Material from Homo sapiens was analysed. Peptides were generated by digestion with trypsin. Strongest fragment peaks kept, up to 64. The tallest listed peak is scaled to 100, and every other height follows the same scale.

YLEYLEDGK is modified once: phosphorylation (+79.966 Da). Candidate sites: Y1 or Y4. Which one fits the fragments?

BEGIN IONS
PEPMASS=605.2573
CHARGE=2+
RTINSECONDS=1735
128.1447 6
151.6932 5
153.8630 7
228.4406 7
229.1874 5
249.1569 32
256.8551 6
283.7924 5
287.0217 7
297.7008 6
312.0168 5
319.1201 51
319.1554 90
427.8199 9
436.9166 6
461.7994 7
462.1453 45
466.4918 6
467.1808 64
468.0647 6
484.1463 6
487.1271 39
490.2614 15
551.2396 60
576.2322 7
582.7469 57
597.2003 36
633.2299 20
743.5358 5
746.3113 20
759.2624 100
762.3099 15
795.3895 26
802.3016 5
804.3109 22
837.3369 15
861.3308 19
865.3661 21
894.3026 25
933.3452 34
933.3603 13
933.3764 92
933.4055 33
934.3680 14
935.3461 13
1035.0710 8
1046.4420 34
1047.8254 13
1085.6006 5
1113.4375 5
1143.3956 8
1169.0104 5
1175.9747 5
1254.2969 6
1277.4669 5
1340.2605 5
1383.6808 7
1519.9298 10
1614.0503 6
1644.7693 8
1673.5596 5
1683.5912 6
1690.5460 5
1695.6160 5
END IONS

The modified residue is Y4: YLEY(ph)LEDGK. Judged by y7 2+ at 467.1808, y6 at 804.3109 and y8 at 1046.4420, the fit is to Y4 and not to Y1.

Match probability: 98%
Peaks accounted for: 249.16 (a2), 319.16 (y3), 467.18 (y7 2+), 762.31 (b5), 804.31 (y6), 933.36 (y7), 934.37 (y7 M+1), 1046.44 (y8)